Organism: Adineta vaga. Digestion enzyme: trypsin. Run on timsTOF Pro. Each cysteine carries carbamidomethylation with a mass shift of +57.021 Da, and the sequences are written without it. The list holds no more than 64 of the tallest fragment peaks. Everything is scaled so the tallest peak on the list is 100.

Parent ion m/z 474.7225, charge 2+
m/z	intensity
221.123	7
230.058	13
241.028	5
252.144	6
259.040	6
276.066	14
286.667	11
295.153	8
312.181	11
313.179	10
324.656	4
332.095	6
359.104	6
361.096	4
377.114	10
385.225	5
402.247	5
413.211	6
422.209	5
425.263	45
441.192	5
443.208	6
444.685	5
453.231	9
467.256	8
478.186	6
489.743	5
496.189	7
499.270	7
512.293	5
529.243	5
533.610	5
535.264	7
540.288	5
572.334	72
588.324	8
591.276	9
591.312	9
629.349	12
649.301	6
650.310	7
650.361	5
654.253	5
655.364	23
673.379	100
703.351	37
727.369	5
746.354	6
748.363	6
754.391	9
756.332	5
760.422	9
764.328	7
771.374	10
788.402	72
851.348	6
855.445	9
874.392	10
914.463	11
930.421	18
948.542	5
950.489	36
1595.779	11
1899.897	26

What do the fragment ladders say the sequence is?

The precursor ion at m/z 474.7225 carries charge 2+, so its neutral mass is 947.430 Da.

y series, read from the C-terminus, starting from water plus a proton (19.018):
y2 312.181: +293.163 = possibly H + R (order not shown)
y3 425.263: +113.082 = L/I
y4 572.334: +147.071 = F
y5 673.379: +101.045 = T
y6 788.402: +115.023 = D
Subtract the last y ion from the whole peptide (MH+): 160.04 = C(+57.02)

b series (read from the N-terminus; start 1.007, a proton):
b2 276.066: +275.059 = possibly C(+57.02) + D (order not shown)
b3 377.114: +101.048 = T

These steps get as far as CDTFL[gap 293.163], leaving the gaps open. I and L are not distinguished.

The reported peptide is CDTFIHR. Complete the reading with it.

HR accounts for the 293.163 gap (calc. 293.160).
Peptide mass: 947.428 Da (calculated).

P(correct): 99%
Fragment matches:
- y5, 673.379
- y4, 572.334
- y6, 788.402
- y3, 425.263
- y5-H2O, 655.364
- b2, 276.066
- y4(2+), 286.667
- y2, 312.181
- y6-NH3, 771.374
- b3, 377.114
- y2-NH3, 295.153
- internal TFIH, 499.270
- b3-H2O, 359.104